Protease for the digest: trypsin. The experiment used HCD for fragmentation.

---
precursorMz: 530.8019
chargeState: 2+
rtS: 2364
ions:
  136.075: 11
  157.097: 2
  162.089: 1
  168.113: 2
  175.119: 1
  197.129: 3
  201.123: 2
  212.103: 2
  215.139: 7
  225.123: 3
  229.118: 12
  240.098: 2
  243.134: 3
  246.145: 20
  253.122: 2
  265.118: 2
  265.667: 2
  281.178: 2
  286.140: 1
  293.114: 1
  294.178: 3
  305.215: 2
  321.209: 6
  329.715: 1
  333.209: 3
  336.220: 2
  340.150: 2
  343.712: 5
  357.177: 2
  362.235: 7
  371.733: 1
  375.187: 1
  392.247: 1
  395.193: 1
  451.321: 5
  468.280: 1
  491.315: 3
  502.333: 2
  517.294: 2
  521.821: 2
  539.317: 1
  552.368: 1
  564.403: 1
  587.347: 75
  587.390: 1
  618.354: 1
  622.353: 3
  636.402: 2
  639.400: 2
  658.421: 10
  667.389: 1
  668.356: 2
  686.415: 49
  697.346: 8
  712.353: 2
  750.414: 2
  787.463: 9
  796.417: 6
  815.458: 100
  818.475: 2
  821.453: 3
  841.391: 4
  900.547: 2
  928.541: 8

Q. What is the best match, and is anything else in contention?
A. (+304.21)-GPAGVELN
Estimated confidence: 98%

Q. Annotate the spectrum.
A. 157.097 [int GV]; 215.139 [int EL-CO]; 225.123 [int EL-H2O]; 229.118 [y2-NH3]; 243.134 [int EL]; 246.145 [y2]; 286.140 [int GVE]; 305.215 [cleaved tag]; 357.177 [y3-H2O]; 362.235 [b1]; 375.187 [y3]; 502.333 [a3]; 587.347 [b4]; 658.421 [a5]; 686.415 [b5]; 787.463 [a6]; 815.458 [b6]; 900.547 [a7]; 928.541 [b7]

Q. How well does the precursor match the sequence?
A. m/z (calc) = 530.8015; error = +0.7 ppm.

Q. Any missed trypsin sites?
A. Missed sites: 0.

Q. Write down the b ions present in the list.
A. b1, b4, b5, b6 and b7.

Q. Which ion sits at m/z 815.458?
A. The signal at m/z 815.458 corresponds to b6, namely the first 6 residues (GPAGVE), charge 1+.